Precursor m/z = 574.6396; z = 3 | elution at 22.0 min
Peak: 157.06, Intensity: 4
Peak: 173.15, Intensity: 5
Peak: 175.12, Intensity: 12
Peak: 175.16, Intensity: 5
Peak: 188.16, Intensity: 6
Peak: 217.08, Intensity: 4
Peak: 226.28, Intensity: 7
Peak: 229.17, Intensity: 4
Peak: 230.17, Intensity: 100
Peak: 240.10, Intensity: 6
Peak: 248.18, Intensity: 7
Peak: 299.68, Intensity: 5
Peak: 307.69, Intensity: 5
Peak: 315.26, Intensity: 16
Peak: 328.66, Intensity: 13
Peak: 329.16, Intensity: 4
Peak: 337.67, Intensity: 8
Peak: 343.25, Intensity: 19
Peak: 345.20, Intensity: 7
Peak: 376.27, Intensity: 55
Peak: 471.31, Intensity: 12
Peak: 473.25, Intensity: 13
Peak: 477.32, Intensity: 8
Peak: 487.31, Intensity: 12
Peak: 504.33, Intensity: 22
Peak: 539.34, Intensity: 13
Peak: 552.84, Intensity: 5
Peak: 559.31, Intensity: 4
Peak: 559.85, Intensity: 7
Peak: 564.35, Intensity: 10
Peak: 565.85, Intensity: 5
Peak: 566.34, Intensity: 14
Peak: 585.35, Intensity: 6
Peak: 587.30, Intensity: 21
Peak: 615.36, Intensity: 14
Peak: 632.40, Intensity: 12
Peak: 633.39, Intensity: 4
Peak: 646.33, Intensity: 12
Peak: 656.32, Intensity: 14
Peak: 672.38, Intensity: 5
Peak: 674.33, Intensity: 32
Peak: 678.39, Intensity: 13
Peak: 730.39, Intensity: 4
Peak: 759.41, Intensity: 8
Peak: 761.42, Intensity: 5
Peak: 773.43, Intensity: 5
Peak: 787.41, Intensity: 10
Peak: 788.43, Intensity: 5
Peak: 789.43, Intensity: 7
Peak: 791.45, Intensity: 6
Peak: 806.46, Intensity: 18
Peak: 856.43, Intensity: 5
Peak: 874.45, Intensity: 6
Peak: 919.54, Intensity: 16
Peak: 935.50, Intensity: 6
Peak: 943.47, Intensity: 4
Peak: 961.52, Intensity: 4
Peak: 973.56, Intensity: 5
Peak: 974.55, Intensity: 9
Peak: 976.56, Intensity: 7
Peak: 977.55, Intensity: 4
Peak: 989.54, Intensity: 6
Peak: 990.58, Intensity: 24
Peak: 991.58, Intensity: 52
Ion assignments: y1 +K[TMT6plex] = 376.27, y2 +Q = 504.33, y3 +Q = 632.40, y4 +E = 761.42, y6 +SS = 935.50, b1 +[TMT6plex]-D = 345.20, b2 +Q = 473.25, b3 +N = 587.30, b4 +S = 674.33, b5 +L = 787.41, b6 +S = 874.45, y2-NH3 = 487.31, y3-NH3 = 615.36, b4-H2O = 656.32, b6-H2O = 856.43, b7-H2O = 943.47, a4 = 646.33, a5 = 759.41, intact tag = 230.17
Leading candidate: [TMT6plex]-DQNSLSSEQQK[TMT6plex]
Reliability: 99%
Not ruled out: nothing close
PTMs: a TMT 6/10/11-plex tag on the N-terminus and a TMT 6/10/11-plex tag on K11; Elemental formula: C65[13C]8H122N18[15N]2O27; Error: -1.6 ppm; Matched intensity: 47%; Protein match: Lysophospholipid acyltransferase 5 (LPCAT3, Q6P1A2)

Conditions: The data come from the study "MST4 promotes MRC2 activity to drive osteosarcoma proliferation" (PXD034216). The material is from Homo sapiens. Sample details: strain: SaOS-2; material: osteosarcoma cells; tmt mix: MST4 overexpression and empty vector control, three replicates each. Peptides were produced with trypsin as the protease. Fragmentation was carried out by HCD, with Orbitrap Fusion as the instrument.